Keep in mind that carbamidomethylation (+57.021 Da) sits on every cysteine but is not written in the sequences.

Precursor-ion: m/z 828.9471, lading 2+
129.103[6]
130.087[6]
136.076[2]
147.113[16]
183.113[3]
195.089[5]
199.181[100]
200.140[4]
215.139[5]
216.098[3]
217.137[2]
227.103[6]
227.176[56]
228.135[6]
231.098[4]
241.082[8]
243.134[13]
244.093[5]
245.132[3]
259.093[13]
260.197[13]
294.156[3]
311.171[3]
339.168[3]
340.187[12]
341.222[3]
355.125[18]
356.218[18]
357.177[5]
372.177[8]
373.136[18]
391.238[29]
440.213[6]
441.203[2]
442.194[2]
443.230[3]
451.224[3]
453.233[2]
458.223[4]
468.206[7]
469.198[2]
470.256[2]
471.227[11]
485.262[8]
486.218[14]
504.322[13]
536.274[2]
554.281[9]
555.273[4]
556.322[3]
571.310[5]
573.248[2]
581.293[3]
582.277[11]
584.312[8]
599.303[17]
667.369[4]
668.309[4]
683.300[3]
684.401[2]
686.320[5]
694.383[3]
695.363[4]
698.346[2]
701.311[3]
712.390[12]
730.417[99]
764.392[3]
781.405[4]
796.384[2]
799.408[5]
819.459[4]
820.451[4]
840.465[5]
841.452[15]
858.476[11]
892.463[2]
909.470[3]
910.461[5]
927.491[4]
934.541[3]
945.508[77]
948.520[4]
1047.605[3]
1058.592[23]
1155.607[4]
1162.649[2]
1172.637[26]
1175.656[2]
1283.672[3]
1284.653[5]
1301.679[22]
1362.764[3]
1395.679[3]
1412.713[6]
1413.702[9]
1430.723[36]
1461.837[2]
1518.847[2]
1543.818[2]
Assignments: 129.103 y1-H2O, 130.087 y1-NH3, 147.113 y1, 199.181 a2, 200.140 internal NL-CO, 215.139 internal IE-CO, 216.098 internal SQ, 217.137 internal IM-CO, 227.103 internal PE, 227.176 b2, 228.135 internal NL, 231.098 internal EE-CO, 241.082 internal EE-H2O, 243.134 internal IE, 244.093 internal EN, 245.132 internal IM, 259.093 internal EE, 260.197 y2, 339.168 internal ENL-H2O, 340.187 internal PEI, 355.125 internal EEN-H2O, 356.218 b3, 357.177 internal ENL, 372.177 internal IEE, 373.136 internal EEN, 391.238 y3, 442.194 internal SQPE, 443.230 internal NLSQ, 471.227 internal PEIM, 485.262 b4, 486.218 internal IEEN, 504.322 y4, 571.310 a5, 581.293 b5-H2O, 582.277 b5-NH3, 584.312 internal PEIML, 599.303 b5, 684.401 a6, 694.383 b6-H2O, 695.363 b6-NH3, 712.390 b6, 730.417 y6, 781.405 b7-H2O, 840.465 y7-H2O, 841.452 y7-NH3, 858.476 y7, 909.470 b8-H2O, 910.461 b8-NH3, 945.508 y8, 1058.592 y9, 1155.607 y10-NH3, 1172.637 y10, 1283.672 y11-H2O, 1284.653 y11-NH3, 1301.679 y11, 1412.713 y12-H2O, 1413.702 y12-NH3, 1430.723 y12, 1543.818 y13
Sequences that fit: {"IIEENLSQPEIMLK": 0.99}
Elemental formula: C73H125N17O24S
Mass error: -0.5 ppm
Explained intensity: 86%
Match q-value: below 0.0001
Protein: Tryptophan synthase alpha chain (trpA, Q7N485)
Residues: 240-253
Taxon: Photorhabdus laumondii
Precursor neutral mass: 1655.880 Da
Order taken from the database: P9-E10

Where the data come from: The analysed material came from Photorhabdus laumondii. Cell pellets lysed in deoxycholate buffer, reduced with TCEP, alkylated with chloroacetamide, trypsin digested, desalted on C18 spin columns; nanoLC C18 30 min gradient on Q Exactive Plus, label-free quantification. Digestion of the proteins employed trypsin.